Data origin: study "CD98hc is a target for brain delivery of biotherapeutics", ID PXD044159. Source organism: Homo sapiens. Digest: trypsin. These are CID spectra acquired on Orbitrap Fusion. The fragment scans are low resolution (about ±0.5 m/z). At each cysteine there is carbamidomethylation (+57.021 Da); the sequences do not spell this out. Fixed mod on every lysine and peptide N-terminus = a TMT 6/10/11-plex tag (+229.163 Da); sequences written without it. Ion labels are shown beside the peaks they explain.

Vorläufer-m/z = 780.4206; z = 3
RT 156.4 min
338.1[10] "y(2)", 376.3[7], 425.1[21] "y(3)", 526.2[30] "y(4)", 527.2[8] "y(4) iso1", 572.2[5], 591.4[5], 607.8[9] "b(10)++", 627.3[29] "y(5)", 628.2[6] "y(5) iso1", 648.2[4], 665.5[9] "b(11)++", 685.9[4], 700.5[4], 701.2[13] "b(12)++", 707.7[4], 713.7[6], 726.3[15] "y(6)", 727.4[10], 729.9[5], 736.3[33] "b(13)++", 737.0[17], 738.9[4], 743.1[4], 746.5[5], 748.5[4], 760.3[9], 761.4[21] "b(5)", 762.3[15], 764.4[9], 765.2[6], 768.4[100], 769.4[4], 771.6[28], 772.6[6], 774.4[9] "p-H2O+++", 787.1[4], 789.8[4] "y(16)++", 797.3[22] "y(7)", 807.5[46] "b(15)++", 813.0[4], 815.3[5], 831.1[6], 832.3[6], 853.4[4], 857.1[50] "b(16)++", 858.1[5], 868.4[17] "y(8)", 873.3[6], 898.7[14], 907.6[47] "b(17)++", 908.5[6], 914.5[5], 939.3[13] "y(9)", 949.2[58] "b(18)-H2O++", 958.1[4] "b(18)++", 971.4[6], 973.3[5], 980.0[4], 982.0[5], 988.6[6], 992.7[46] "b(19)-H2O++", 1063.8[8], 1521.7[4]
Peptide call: GVYVLPIGDADAAAAVTTSYR
Match probability: 0.99
PTMs: only the fixed ones | Chemical formula: C102[13C]4H168N25[15N]O33 | Calculated mass: 2338.2372 Da | Precursor error: +1.2 ppm | Bonds covered: 11 of 20 | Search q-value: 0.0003 | From protein: MAP6 domain-containing protein 1 (MAP6D1, Q9H9H5) | Protein's organism: Homo sapiens